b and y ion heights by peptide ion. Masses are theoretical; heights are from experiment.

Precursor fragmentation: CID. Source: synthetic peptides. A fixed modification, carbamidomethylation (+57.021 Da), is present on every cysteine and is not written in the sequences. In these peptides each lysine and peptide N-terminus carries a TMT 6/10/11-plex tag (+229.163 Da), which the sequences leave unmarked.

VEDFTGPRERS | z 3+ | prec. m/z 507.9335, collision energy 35
- 475.246 | 1000 (y_8++)
- 573.308 | 530 (b_3+)
- 630.825 | 70 (b_9++)
- 458.281 | 50 (b_2+)
- 532.760 | 50 (y_9++)
- 720.377 | 40 (b_4+)
- 262.151 | 30 (y_2+)
- 351.188 | 20 (y_6++)
- 597.281 | 20 (y_10++)
- 821.424 | 20 (b_5+)
- 329.239 | 10 (b_1+)
- 401.712 | 10 (y_7++)
- 566.303 | 10 (b_8++)

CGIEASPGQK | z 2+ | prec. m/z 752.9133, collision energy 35
- 689.349 | 1000 (b_4+)
- 658.409 | 670 (y_4+)
- 847.418 | 300 (b_6+)
- 376.276 | 290 (y_1+)
- 816.478 | 290 (y_6+)
- 447.222 | 230 (b_2+)
- 560.306 | 180 (b_3+)
- 945.520 | 160 (y_7+)
- 745.441 | 150 (y_5+)
- 1058.604 | 150 (y_8+)
- 760.386 | 130 (b_5+)
- 561.356 | 120 (y_3+)
- 1129.551 | 120 (b_9+)
- 390.201 | 90 (b_1+)
- 1115.626 | 90 (y_9+)
- 1001.492 | 70 (b_8+)
- 473.264 | 60 (y_7++)
- 504.334 | 60 (y_2+)
- 529.806 | 50 (y_8++)
- 944.471 | 50 (b_7+)
- 558.317 | 40 (y_9++)
- 373.224 | 30 (y_5++)
- 408.742 | 20 (y_6++)

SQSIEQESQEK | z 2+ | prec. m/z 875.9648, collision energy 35
- 720.409 | 1000 (y_4+)
- 774.419 | 900 (b_5+)
- 1106.553 | 750 (y_7+)
- 1031.521 | 720 (b_7+)
- 977.510 | 620 (y_6+)
- 376.276 | 490 (y_1+)
- 1375.654 | 490 (b_10+)
- 1306.669 | 460 (y_9+)
- 532.293 | 440 (b_3+)
- 849.452 | 420 (y_5+)
- 645.377 | 410 (b_4+)
- 902.478 | 390 (b_6+)
- 1219.637 | 300 (y_8+)
- 505.318 | 280 (y_2+)
- 445.261 | 260 (b_2+)
- 1246.611 | 240 (b_9+)
- 1118.553 | 190 (b_8+)
- 633.377 | 160 (y_3+)
- 317.202 | 120 (b_1+)
- 1434.727 | 120 (y_10+)

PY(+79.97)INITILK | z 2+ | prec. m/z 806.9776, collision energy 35
- 797.380 | 1000 (b_4+)
- 376.276 | 740 (y_1+)
- 489.360 | 660 (y_2+)
- 703.492 | 550 (y_4+)
- 910.464 | 450 (b_5+)
- 1237.679 | 410 (b_8+)
- 602.444 | 320 (y_3+)
- 930.619 | 310 (y_6+)
- 816.576 | 200 (y_5+)
- 683.337 | 190 (b_3+)
- 570.253 | 130 (b_2+)
- 1043.703 | 110 (y_7+)
- 1124.595 | 90 (b_7+)
- 1286.732 | 80 (y_8+)
- 1011.511 | 70 (b_6+)
- 643.870 | 30 (y_8++)
- 465.813 | 20 (y_6++)

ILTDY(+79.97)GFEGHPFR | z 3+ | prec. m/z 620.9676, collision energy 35
- 419.240 | 1000 (y_3+)
- 595.245 | 440 (y_9++)
- 672.413 | 440 (b_4+)
- 972.464 | 290 (b_6+)
- 742.363 | 280 (y_6+)
- 613.320 | 270 (y_5+)
- 721.831 | 250 (b_10++)
- 556.299 | 130 (y_4+)
- 557.386 | 120 (b_3+)
- 843.892 | 120 (b_12++)
- 1248.575 | 120 (b_8+)
- 307.164 | 110 (y_5++)
- 1119.532 | 110 (b_7+)
- 1305.597 | 110 (b_9+)
- 456.338 | 100 (b_2+)
- 445.219 | 90 (y_7++)
- 473.730 | 80 (y_8++)
- 915.443 | 80 (b_5+)
- 343.254 | 70 (b_1+)
- 371.685 | 70 (y_6++)
- 946.453 | 60 (y_8+)
- 278.653 | 50 (y_4++)
- 703.282 | 50 (y_11++)
- 759.824 | 50 (y_12++)
- 322.187 | 40 (y_2+)
- 889.432 | 40 (y_7+)
- 652.758 | 20 (y_10++)
- 770.358 | 20 (b_11++)
- 175.119 | 10 (y_1+)

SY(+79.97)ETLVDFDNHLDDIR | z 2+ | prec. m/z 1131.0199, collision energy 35
- 882.443 | 1000 (y_7+)
- 1144.538 | 820 (y_9+)
- 1379.597 | 720 (b_9+)
- 1002.475 | 600 (b_6+)
- 1117.502 | 560 (b_7+)
- 1259.565 | 430 (y_10+)
- 1973.837 | 350 (b_14+)
- 1858.810 | 250 (b_13+)
- 1358.634 | 230 (y_11+)
- 903.406 | 210 (b_5+)
- 403.230 | 160 (y_3+)
- 997.470 | 160 (y_8+)
- 689.274 | 150 (b_3+)
- 987.422 | 110 (b_14++)
- 1043.964 | 110 (b_15++)
- 1264.570 | 110 (b_8+)
- 1471.718 | 100 (y_12+)
- 768.400 | 90 (y_6+)
- 499.239 | 80 (y_8++)
- 631.341 | 80 (y_5+)
- 1493.640 | 80 (b_10+)
- 1572.765 | 80 (y_13+)
- 790.322 | 70 (b_4+)
- 972.922 | 70 (y_15++)
- 929.909 | 60 (b_13++)
- 815.853 | 50 (b_11++)
- 1743.783 | 50 (b_12+)
- 560.232 | 40 (b_2+)
- 872.395 | 40 (b_12++)
- 1630.699 | 40 (b_11+)
- 518.257 | 30 (y_4+)
- 786.886 | 30 (y_13++)
- 1701.808 | 30 (y_14+)
- 851.408 | 20 (y_14++)
- 1944.838 | 20 (y_15+)
- 630.286 | 10 (y_10++)
- 736.362 | 10 (y_12++)

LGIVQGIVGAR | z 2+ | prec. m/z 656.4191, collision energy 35
- 969.584 | 1000 (y_10+)
- 799.478 | 580 (y_8+)
- 513.360 | 490 (b_3+)
- 910.592 | 400 (b_7+)
- 343.254 | 320 (b_1+)
- 1009.661 | 320 (b_8+)
- 612.428 | 310 (b_4+)
- 400.276 | 300 (b_2+)
- 797.508 | 280 (b_6+)
- 700.410 | 250 (y_7+)
- 740.487 | 250 (b_5+)
- 485.296 | 200 (y_10++)
- 572.352 | 190 (y_6+)
- 1137.719 | 190 (b_10+)
- 912.562 | 140 (y_9+)
- 1066.682 | 110 (b_9+)
- 286.679 | 100 (y_6++)
- 402.246 | 100 (y_4+)
- 303.178 | 40 (y_3+)
- 515.330 | 30 (y_5+)
- 456.785 | 20 (y_9++)

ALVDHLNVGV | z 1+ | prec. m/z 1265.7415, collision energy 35
- 1091.641 | 1000 (b_8+)
- 628.387 | 650 (b_4+)
- 992.573 | 520 (b_7+)
- 878.530 | 370 (b_6+)
- 765.446 | 300 (b_5+)
- 1148.662 | 230 (b_9+)
- 513.360 | 90 (b_3+)
- 638.362 | 60 (y_6+)
- 414.291 | 50 (b_2+)
- 965.541 | 50 (y_9+)
- 753.389 | 30 (y_7+)
- 852.457 | 30 (y_8+)

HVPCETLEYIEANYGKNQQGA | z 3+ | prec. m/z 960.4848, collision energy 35
- 931.516 | 1000 (y_7+)
- 1182.109 | 684 (b_16++)
- 893.438 | 589 (b_13++)
- 800.898 | 579 (b_11++)
- 974.969 | 568 (b_14++)
- 836.416 | 495 (b_12++)
- 907.450 | 379 (y_14++)
- 679.834 | 337 (b_9++)
- 1303.160 | 305 (b_18++)
- 736.376 | 263 (b_10++)
- 1239.130 | 242 (b_17++)
- 598.303 | 211 (b_8++)
- 874.494 | 168 (y_6+)
- 1003.480 | 168 (b_15++)
- 1208.622 | 147 (y_9+)
- 1094.579 | 137 (y_8+)
- 466.298 | 105 (b_2+)
- 1279.659 | 105 (y_10+)
- 852.424 | 95 (b_5+)
- 1195.598 | 95 (b_8+)
- 517.237 | 74 (y_5+)
- 842.928 | 63 (y_13++)
- 1408.702 | 63 (y_11+)
- 640.333 | 53 (y_10++)
- 723.381 | 53 (b_4+)
- 761.397 | 53 (y_12++)
- 1358.661 | 53 (b_9+)
- 477.239 | 42 (b_6++)
- 533.781 | 42 (b_7++)
- 547.793 | 42 (y_8++)
- 1066.555 | 42 (b_7+)
- 1471.745 | 42 (b_10+)
- 403.194 | 32 (y_4+)
- 604.815 | 32 (y_9++)
- 704.855 | 32 (y_11++)
- 1014.515 | 32 (y_16++)
- 1207.578 | 32 (y_19++)
- 1600.788 | 32 (b_11+)
- 563.350 | 21 (b_3+)
- 1079.037 | 21 (y_17++)
- 1159.052 | 21 (y_18++)
- 1671.825 | 21 (b_12+)
- 1521.786 | 11 (y_12+)

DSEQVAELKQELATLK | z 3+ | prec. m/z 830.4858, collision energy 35
- 858.464 | 1000 (b_11++)
- 915.006 | 750 (b_12++)
- 751.490 | 740 (y_9++)
- 729.914 | 720 (b_9++)
- 950.525 | 620 (b_13++)
- 661.445 | 480 (y_4+)
- 376.276 | 470 (y_1+)
- 774.529 | 420 (y_5+)
- 793.943 | 420 (b_10++)
- 816.011 | 400 (y_10++)
- 1001.049 | 380 (b_14++)
- 988.478 | 350 (b_7+)
- 788.399 | 320 (b_5+)
- 859.436 | 320 (b_6+)
- 590.407 | 300 (y_3+)
- 965.093 | 300 (y_13++)
- 1073.130 | 300 (y_15++)
- 694.948 | 290 (y_8++)
- 851.529 | 290 (y_11++)
- 901.064 | 290 (y_12++)
- 1057.591 | 270 (b_15++)
- 1031.630 | 240 (y_7+)
- 489.360 | 230 (y_2+)
- 561.272 | 230 (b_3+)
- 1501.972 | 230 (y_9+)
- 689.330 | 210 (b_4+)
- 903.571 | 210 (y_6+)
- 345.197 | 160 (b_1+)
- 1101.562 | 130 (b_8+)
- 1029.614 | 110 (y_14++)
- 432.229 | 70 (b_2+)
- 1388.888 | 50 (y_8+)
- 331.226 | 20 (y_4++)
- 387.768 | 20 (y_5++)
- 516.319 | 20 (y_7++)
- 1458.820 | 20 (b_9+)
- 1631.014 | 20 (y_10+)
- 1702.052 | 20 (y_11+)
- 1715.922 | 10 (b_11+)
- 1900.043 | 10 (b_13+)

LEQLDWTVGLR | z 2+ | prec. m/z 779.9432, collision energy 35
- 731.420 | 1000 (y_6+)
- 828.466 | 950 (b_5+)
- 472.297 | 150 (b_2+)
- 1087.589 | 130 (y_9+)
- 1216.632 | 130 (y_10+)
- 713.440 | 120 (b_4+)
- 600.355 | 110 (b_3+)
- 846.447 | 80 (y_7+)
- 343.254 | 70 (b_1+)
- 444.293 | 60 (y_4+)
- 959.531 | 60 (y_8+)
- 1014.546 | 60 (b_6+)
- 1115.593 | 50 (b_7+)
- 345.224 | 40 (y_3+)
- 1214.662 | 40 (b_8+)
- 1271.683 | 40 (b_9+)
- 545.341 | 30 (y_5+)
- 1384.767 | 30 (b_10+)

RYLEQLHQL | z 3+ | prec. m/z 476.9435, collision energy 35
- 585.335 | 1000 (b_7++)
- 396.234 | 567 (b_4++)
- 516.806 | 317 (b_6++)
- 649.364 | 117 (b_8++)
- 460.264 | 67 (b_5++)
- 260.160 | 50 (y_2+)
- 1032.604 | 50 (b_6+)

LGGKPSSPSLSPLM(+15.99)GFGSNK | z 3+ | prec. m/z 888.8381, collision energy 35
- 735.440 | 1000 (b_11++)
- 838.462 | 800 (y_6+)
- 634.372 | 600 (y_4+)
- 691.924 | 400 (b_10++)
- 840.508 | 400 (b_13++)
- 1195.634 | 400 (y_9+)
- 1469.873 | 400 (b_11+)
- 598.321 | 300 (y_9++)
- 1016.071 | 300 (b_16++)
- 1133.119 | 300 (y_18++)
- 376.276 | 200 (y_1+)
- 781.441 | 200 (y_5+)
- 814.555 | 200 (b_4+)
- 985.497 | 200 (y_7+)
- 1085.672 | 200 (b_7+)
- 1161.630 | 200 (y_19++)
- 1282.666 | 200 (y_10+)
- 1382.841 | 200 (b_10+)
- 343.254 | 100 (b_1+)
- 407.781 | 100 (b_4++)
- 490.319 | 100 (y_2+)
- 911.608 | 100 (b_5+)
- 914.026 | 100 (b_14++)